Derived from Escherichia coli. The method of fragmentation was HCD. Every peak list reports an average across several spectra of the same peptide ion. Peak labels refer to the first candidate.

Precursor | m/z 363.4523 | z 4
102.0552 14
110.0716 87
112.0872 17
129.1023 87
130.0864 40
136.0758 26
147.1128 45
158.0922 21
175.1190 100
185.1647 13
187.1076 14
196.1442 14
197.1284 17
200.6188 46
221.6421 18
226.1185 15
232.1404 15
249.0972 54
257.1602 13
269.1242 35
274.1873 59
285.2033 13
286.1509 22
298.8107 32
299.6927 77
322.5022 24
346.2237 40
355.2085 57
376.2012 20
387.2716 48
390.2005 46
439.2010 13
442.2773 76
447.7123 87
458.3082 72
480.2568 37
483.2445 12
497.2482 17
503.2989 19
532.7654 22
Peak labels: y(1) 175.1190 | y(2) 274.1873 | y(3) 387.2716 | y(4) 458.3082 | b(2) 285.2033 | b(3)^2 200.6188 | b(6)^2 390.2005 | b(7)^2 447.7123 | b(7)^3 298.8107 | b(8)^2 497.2482 | b(9)^2 532.7654 | y(1)-17 158.0922 | y(2)-17 257.1602 | b(7)-17^2 439.2010 | H immonium 110.0716 | R-17 immonium 112.0872
Peptide call: RKN[Deamidated]NQHDVAIVR
Probability: 65%
Competing matches: RKNN[Deamidated]QHDVAIVR [30%]
Same sequence; the site is what is uncertain.
From protein: 2-oxoglutarate dehydrogenase E1 component (sucA, P0AFG3) | Position in protein: 833-844